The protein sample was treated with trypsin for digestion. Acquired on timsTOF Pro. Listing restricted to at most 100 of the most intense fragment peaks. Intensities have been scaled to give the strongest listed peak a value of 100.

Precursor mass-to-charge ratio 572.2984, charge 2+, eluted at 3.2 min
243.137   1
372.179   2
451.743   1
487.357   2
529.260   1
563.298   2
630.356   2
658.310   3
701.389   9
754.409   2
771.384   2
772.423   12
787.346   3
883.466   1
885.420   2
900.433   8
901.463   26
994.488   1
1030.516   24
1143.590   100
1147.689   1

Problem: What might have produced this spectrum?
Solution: IEEAAKEEPK
Confidence: 0.99

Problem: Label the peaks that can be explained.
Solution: 630.356 = y5, 701.389 = y6, 772.423 = y7, 901.463 = y8, 1030.516 = y9, 243.137 = b2, 372.179 = b3, 771.384 = b7, 900.433 = b8, 754.409 = y7-18, 883.466 = y8-18, 563.298 = precursor-18(2+), 1143.590 = precursor

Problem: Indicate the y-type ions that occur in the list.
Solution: y5, y6, y7, y8 and y9.

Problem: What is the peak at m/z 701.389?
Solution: The ion y6 accounts for m/z 701.389: the last 6 residues (AKEEPK), charge 1+.

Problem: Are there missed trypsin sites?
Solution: 1; cleavage was missed after K6.

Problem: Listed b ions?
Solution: b2, b3, b7 and b8.